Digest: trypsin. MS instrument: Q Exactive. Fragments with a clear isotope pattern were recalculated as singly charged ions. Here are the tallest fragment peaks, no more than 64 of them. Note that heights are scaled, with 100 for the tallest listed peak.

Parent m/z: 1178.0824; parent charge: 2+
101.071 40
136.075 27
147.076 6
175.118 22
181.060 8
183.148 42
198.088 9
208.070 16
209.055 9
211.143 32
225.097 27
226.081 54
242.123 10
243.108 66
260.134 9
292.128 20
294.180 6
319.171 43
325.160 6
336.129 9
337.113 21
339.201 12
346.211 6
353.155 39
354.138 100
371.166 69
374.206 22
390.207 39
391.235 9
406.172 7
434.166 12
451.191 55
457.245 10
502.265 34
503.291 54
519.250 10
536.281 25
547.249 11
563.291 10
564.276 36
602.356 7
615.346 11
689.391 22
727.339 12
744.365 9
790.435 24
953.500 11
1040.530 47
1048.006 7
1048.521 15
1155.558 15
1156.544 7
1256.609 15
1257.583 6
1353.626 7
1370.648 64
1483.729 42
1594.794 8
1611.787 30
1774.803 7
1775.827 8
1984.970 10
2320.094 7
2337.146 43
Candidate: QNQPLYQINTDSYTSVLAGSR
Match confidence: 0.99
Next best: nothing close
Modifications: none
Theoretical neutral mass: 2354.1503 Da
Mass error: -0.0 ppm
Intensity explained: 81%
Bonds covered: 16 of 20
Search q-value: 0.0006
Neutral mass: 2354.150 Da
Peak annotations: 175.118 y1 +R, 319.171 y3 +GS, 390.207 y4 +A, 503.291 y5 +L, 602.356 y6 +V, 689.391 y7 +S, 790.435 y8 +T, 953.500 y9 +Y, 1040.530 y10 +S, 1155.558 y11 +D, 1256.609 y12 +T, 1370.648 y13 +N, 1483.729 y14 +I, 1611.787 y15 +Q, 1984.970 y18 +PLY, 243.108 b2 +QN, 371.166 b3 +Q, 744.365 b6 +PLY, 1353.626 y13-17, 1048.521 y19-17^2, 225.097 b2-18, 226.081 b2-17, 353.155 b3-18, 354.138 b3-17, 451.191 b4-17, 563.291 b5-18, 564.276 b5-17, 727.339 b6-17, 101.071 a1, 183.148 internal PL-28, 211.143 internal PL, 292.128 internal YQ, 339.201 internal QPL, 374.206 internal PLY, 502.265 internal QPLY, 519.250 internal YQIN, 615.346 internal PLYQI, 136.075 Imm-Y